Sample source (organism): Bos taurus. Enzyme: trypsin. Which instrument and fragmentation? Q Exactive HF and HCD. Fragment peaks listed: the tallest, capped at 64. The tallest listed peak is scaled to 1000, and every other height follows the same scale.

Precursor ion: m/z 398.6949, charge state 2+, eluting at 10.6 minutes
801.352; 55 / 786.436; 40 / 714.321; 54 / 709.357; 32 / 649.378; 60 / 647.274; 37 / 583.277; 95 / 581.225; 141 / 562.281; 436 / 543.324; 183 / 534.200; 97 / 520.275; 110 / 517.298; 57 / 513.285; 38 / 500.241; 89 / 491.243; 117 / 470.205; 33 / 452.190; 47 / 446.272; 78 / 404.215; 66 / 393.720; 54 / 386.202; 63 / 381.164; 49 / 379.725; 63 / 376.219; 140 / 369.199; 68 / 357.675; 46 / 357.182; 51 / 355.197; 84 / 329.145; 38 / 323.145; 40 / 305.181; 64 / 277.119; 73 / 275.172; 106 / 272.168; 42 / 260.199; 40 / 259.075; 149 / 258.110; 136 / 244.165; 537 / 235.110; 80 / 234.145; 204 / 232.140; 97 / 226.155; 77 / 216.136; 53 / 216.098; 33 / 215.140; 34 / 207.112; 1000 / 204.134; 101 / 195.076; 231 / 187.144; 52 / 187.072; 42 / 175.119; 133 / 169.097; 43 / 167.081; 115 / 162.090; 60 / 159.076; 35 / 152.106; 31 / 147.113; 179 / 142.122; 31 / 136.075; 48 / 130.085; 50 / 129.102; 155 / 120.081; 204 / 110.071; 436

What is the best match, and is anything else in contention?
{"SFADAASK": "99%"}

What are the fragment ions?
120.081 is F immonium, 129.102 is y1-H2O, 130.085 is y1-NH3, 147.113 is y1, 207.112 is a2, 216.136 is y2-H2O, 234.145 is y2, 235.110 is b2, 258.110 is ADA internal, 305.181 is y3, 329.145 is ADAA internal, 376.219 is y4, 491.243 is y5, 562.281 is y6, 709.357 is y7

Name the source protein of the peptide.
Carbonic anhydrase (LOC784254, A0A3Q1LYT6), residues 131 to 138.

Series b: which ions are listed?
b2.

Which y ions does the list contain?
y1, y2, y3, y4, y5, y6 and y7.

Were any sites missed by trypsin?
No site was missed.